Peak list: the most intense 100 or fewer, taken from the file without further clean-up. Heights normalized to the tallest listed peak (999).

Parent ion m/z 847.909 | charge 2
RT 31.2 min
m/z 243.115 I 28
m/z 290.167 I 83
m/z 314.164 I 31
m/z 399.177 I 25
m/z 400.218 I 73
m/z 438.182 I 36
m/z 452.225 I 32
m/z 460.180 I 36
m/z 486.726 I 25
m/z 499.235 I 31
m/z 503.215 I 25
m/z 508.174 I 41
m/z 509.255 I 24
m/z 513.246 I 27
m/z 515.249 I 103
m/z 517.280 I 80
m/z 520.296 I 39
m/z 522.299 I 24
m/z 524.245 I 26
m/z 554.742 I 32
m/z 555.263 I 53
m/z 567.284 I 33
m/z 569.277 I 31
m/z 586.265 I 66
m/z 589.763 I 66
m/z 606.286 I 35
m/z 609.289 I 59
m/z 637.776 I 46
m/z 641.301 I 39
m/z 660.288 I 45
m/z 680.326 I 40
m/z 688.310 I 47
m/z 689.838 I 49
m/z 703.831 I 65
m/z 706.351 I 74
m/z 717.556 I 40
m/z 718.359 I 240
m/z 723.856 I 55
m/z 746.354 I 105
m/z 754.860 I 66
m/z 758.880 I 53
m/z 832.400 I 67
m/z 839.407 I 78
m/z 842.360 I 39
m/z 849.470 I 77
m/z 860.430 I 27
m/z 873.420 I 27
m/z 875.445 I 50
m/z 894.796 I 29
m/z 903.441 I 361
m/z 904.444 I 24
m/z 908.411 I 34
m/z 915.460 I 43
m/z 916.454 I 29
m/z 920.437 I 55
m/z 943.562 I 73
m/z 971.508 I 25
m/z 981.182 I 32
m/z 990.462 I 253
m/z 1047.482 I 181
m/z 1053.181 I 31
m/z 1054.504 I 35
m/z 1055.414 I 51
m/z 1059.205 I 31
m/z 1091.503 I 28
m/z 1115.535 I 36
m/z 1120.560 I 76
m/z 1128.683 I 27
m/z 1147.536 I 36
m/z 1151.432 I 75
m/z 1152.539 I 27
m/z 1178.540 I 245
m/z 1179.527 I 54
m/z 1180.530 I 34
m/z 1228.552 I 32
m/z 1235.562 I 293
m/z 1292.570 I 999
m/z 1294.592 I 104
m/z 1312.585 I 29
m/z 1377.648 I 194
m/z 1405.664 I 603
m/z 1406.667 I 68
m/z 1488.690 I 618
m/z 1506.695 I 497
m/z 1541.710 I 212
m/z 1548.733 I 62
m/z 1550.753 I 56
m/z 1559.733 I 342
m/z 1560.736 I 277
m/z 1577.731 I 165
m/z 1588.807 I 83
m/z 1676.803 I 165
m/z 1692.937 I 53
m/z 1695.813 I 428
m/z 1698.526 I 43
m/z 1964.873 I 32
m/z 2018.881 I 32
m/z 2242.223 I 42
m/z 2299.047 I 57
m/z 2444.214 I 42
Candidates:
1. RGGLGGGYGGASGMGGITAV (confidence 99%)
Monoisotopic mass: 1693.8206 Da
Backbone bonds with an ion: 12 of 19
From protein: Keratin, type II cytoskeletal 8 (KRT8, P05787)
Position in protein: 47-66
Stretches of unproven order: R1-Y8
Peak annotations:
* 290.167 = y3
* 517.280 = y6
* 920.437 = y11
* 718.359 = b8
* 832.400 = b10
* 903.441 = b11
* 452.225 = b11 2+
* 990.462 = b12
* 1047.482 = b13
* 524.245 = b13 2+
* 1178.540 = b14
* 589.763 = b14 2+
* 1235.562 = b15
* 1292.570 = b16
* 1405.664 = b17
* 1506.695 = b18
* 1577.731 = b19
* 1179.527 = y14-H2O
* 486.726 = b12-H2O 2+
* 515.249 = b13-H2O 2+
* 637.776 = b16-H2O 2+
* 1488.690 = b18-H2O
* 1559.733 = b19-H2O
* 875.445 = a11
* 1377.648 = a17
* 839.407 = precursor-NH3 2+
* 904.444 = b11 iso1
* 1180.530 = y14-H2O iso1
* 1406.667 = b17 iso1
* 1560.736 = b19-H2O iso1

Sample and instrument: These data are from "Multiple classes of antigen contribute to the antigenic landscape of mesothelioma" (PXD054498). The sample comes from Homo sapiens. Recorded for this sample: material: pleural effusion cells; clinical group: epithelioid malignant pleural mesothelioma; extract: HLA class I peptides (W6/32 immunoprecipitation). Protease treatment was omitted before the peptides were measured. Acquisition was done on Bruker Daltonics timsTOF series.